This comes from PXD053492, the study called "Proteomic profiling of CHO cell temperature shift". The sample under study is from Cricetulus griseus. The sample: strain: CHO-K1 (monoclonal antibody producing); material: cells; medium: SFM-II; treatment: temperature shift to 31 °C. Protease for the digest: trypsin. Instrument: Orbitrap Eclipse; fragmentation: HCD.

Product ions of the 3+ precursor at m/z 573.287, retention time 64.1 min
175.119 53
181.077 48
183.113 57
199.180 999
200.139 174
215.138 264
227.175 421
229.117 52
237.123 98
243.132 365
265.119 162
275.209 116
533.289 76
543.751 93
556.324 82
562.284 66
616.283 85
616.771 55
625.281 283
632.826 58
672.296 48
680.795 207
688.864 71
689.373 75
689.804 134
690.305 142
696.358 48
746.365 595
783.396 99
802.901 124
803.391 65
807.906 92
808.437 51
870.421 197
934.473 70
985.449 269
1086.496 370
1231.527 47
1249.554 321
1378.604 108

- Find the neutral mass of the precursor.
  The value is 1716.839 Da, the product of (m/z − 1.00728) and 3.

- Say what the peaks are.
  a2 199.180, internal-LE-CO 215.138, b2 227.175, internal-YT-CO 237.123, internal-LE 243.132, internal-YT 265.119, y2 275.209, y4 533.289, y9(2+) 543.751, y10-H2O(2+) 616.283, y10-NH3(2+) 616.771, y10(2+) 625.281, y11-H2O(2+) 680.795, y11(2+) 689.804, y11(2+) iso1 690.305, y5 696.358, y6 783.396, y13(2+) 802.901, y7 870.421, y8 985.449, y9 1086.496, y10 1249.554, y11 1378.604

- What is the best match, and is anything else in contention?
  LLLEYTDSSYEEKK
Posterior probability: 99%

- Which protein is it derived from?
  Glutathione S-transferase Mu 4 (H671_1g2857, A0A061IJC4), residues 303 to 316; it is shared, with other genes numbering 2.

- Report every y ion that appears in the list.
  y2, y4, y5, y6, y7, y8, y9, y10, y11 and y13.